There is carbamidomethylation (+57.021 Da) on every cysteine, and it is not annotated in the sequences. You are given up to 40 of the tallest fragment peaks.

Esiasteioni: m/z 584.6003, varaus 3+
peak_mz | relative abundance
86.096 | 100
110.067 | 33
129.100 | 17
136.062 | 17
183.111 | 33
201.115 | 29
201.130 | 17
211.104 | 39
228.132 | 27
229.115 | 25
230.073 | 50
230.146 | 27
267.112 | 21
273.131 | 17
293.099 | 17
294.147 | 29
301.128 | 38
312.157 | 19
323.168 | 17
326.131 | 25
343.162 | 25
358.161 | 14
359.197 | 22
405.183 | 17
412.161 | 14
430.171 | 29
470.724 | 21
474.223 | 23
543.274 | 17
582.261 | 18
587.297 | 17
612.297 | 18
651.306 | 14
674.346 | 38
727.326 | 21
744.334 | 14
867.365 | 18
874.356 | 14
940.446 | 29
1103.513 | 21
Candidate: LNDIEYHESIDEM[Oxidation]K, probable
Modifications: oxidation on M13
Formula: C74H114N18O29S
Theoretical neutral mass: 1750.7720 Da
Matched intensity: 35%
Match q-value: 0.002
Measured neutral mass: 1750.779 Da
Fragment annotation: 294.147: y2 +M[Oxidation]K, 651.306: y5 +IDE, 867.365: y7 +ES, 228.132: b2 +LN, 343.162: b3 +D, 405.183: y3-H2O, 211.104: b2-NH3, 326.131: b3-NH3, 358.161: int(DIE), 412.161: int(EYH-H2O), 430.171: int(EYH), 86.096: imm. L/I

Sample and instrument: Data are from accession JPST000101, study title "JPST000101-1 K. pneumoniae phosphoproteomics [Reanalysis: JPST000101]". The sample is from Klebsiella pneumoniae. Recorded for this sample: extract: phosphopeptide enrichment. Digestion enzyme: trypsin. The measurements were made on TripleTOF 5600.